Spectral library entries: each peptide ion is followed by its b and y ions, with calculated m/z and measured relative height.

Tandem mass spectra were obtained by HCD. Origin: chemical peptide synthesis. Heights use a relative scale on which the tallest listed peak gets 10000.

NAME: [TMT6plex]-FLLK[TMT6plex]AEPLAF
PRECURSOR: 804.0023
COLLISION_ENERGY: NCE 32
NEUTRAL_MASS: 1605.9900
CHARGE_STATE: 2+
#mz	I	label
166.086	100	y1
237.123	200	y2
377.239	900	b1
447.260	1200	y4
490.323	800	b2
516.354	1000	b5++
580.876	10000	b6++
603.407	800	b3
629.402	2600	b7++
685.944	7598	b8++
721.463	7300	b9++
960.665	500	b4
1004.598	900	y7
1031.702	500	b5
1117.682	500	y8
1160.744	2200	b6
1230.766	600	y9

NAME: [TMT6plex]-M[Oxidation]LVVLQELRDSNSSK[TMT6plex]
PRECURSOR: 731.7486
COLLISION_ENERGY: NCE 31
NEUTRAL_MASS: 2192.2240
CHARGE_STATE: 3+
#mz	I	label
376.276	1200	y1
377.206	1200	b1
463.308	800	y2
490.290	400	b2
550.340	800	y3
568.317	10000	y8++
589.358	1200	b3
664.383	1200	y4
688.427	1200	b4
696.868	400	y10++
721.916	1200	b10++
751.415	2000	y5
753.410	1200	y11++
801.511	800	b5
802.944	2000	y12++
852.478	2000	y13++
866.442	1600	y6
909.020	3601	y14++
929.569	400	b6
1058.612	1600	b7

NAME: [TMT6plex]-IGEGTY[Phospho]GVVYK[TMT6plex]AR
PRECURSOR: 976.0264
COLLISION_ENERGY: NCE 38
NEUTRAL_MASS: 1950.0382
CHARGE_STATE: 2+
#mz	I	label
175.119	4700	y1
246.156	1899	y2
343.254	10000	b1
400.276	4199	b2
511.321	100	y7++
529.318	6001	b3
586.340	1100	b4
603.414	1300	y3
687.387	900	b5
711.871	500	y10++
766.477	1700	y4
804.903	600	y12++
853.452	500	b11++
865.546	1100	y5
888.971	700	b12++
930.417	300	b6
964.614	300	y6
987.439	300	b7
1021.636	600	y7
1086.507	400	b8
1185.575	300	b9
1264.665	200	y8
1348.639	100	b10
1365.713	200	y9
1422.734	500	y10
1608.798	200	y12

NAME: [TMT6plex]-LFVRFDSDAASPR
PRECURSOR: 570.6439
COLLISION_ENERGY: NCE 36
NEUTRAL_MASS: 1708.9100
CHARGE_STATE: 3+
#mz	I	label
175.119	2600	y1
272.172	1500	y2
343.254	1700	b1
359.204	1000	y3
373.250	2300	b4++
430.241	1700	y4
446.784	300	b5++
490.323	3999	b2
501.278	9399	y5
504.297	9399	b6++
547.813	500	b7++
589.391	2200	b3
605.327	10000	b8++
610.805	400	y11++
616.305	1500	y6
640.845	2600	b9++
676.364	3000	b10++
684.339	1700	y12++
703.337	5601	y7
719.880	2900	b11++
768.406	800	b12++
818.364	1300	y8
965.432	1300	y9
1209.646	100	b8

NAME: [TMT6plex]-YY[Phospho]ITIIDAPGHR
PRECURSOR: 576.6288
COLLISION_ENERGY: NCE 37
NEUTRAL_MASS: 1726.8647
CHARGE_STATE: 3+
#mz	I	label
175.119	2700	y1
233.630	2500	y4++
269.148	700	y5++
312.178	500	y2
326.662	200	y6++
369.199	1400	y3
383.204	300	y7++
393.234	1801	b1
466.252	7998	y4
537.289	10000	y5
636.263	5200	b2
652.316	9502	y6
749.347	4099	b3
765.400	4500	y7
850.395	6201	b4
878.484	800	y8
963.479	1801	b5
979.532	200	y9
1191.590	300	b7

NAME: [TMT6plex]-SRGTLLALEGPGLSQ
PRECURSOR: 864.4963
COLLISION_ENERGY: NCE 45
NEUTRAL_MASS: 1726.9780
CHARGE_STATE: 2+
#mz	I	label
147.076	4900	y1
234.108	4900	y2
317.202	1200	b1
464.793	10000	b7++
473.303	2200	b2
501.267	900	y5
521.335	3799	b8++
530.325	500	b3
558.288	300	y6
585.856	3401	b9++
631.372	800	b4
662.893	300	b11++
691.404	400	b12++
744.457	2400	b5
857.541	3601	b6
928.578	5400	b7
1041.662	1100	b8
1170.704	2200	b9
1227.726	2100	b10

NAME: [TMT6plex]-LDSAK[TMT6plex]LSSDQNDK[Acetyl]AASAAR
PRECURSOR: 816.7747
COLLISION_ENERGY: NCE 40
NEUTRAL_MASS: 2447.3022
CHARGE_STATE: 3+
#mz	I	label
175.119	8398	y1
246.156	1300	y2
317.193	1200	y3
343.254	3101	b1
404.225	1600	y4
458.281	8301	b2
475.262	1899	y5
487.308	3201	b5++
543.850	1200	b6++
545.313	3000	b3
546.299	3301	y6
587.366	600	b7++
616.350	2500	b4
688.395	4500	b9++
716.405	10000	y7
752.425	600	b10++
809.446	600	b11++
831.432	1801	y8
866.960	2700	b12++
945.475	900	y9
952.505	500	y16++
973.608	500	b5
987.531	500	b14++
1073.533	3501	y10
1137.603	400	b18++
1188.560	500	y11
1275.592	1000	y12
1362.624	900	y13
1475.708	800	y14

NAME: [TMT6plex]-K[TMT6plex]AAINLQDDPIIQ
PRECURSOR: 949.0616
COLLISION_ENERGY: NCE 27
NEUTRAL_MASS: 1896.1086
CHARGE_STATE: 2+
#mz	I	label
147.076	600	y1
260.160	1899	y2
470.297	2200	y4
535.360	300	b6++
585.324	200	y5
587.428	300	b1
599.390	700	b7++
656.903	2300	b8++
658.465	200	b2
714.417	10000	b9++
729.502	200	b3
762.943	3401	b10++
819.485	8398	b11++
842.586	400	b4
876.027	4399	b12++
956.629	200	b5
1069.713	200	b6
1197.772	300	b7
1312.799	300	b8
1427.826	700	b9

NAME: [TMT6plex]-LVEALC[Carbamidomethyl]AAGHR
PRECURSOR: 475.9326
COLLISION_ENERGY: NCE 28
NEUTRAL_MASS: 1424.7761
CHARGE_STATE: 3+
#mz	I	label
175.119	900	y1
185.103	100	y3++
220.622	400	y4++
256.140	600	y5++
312.178	300	y2
336.156	2000	y6++
343.254	400	b1
369.199	2100	y3
392.698	300	y7++
440.236	4600	y4
442.323	800	b2
511.274	7202	y5
571.365	3101	b3
626.339	200	b10++
642.402	10000	b4
671.304	6299	y6
755.486	5200	b5
784.388	300	y7
855.425	100	y8
915.517	400	b6
986.554	200	b7

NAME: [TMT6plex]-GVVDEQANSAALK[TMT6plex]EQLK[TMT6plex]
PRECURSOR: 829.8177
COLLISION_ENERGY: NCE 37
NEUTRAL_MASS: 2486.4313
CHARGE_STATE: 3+
#mz	I	label
287.192	3601	b1
376.276	6099	y1
386.260	6299	b2
485.328	3899	b3
489.360	2600	y2
552.363	1300	y5++
600.355	10000	b4
608.905	1400	y6++
617.418	2900	y3
644.424	1500	y7++
679.942	900	y8++
723.458	900	y9++
729.398	3501	b5
746.461	3701	y4
780.480	800	y10++
815.998	1000	y11++
857.457	3201	b6
871.496	1400	b13++
880.028	700	y12++
928.494	1899	b7
936.017	1400	b14++
944.549	1600	y13++
1000.047	800	b15++
1002.062	700	y14++
1042.537	1200	b8
1051.597	600	y15++
1056.589	500	b16++
1101.131	100	y16++
1103.719	1400	y5
1129.569	900	b9
1200.606	700	b10
1216.803	700	y6
1271.643	1000	b11
1287.840	700	y7
1358.877	300	y8
1384.727	600	b12
1445.909	300	y9
1559.952	300	y10
1630.989	100	y11

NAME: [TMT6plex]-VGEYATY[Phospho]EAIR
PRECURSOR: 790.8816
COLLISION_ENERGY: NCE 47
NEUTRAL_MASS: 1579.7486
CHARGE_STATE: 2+
#mz	I	label
175.119	10000	y1
288.203	1500	y2
329.239	2900	b1
359.240	3301	y3
386.260	2100	b2
488.283	600	y4
515.303	6201	b3
678.366	4099	b4
749.403	3101	b5
850.451	1899	b6
903.397	600	y7
1066.460	300	y8
1093.480	300	b7
1222.523	300	b8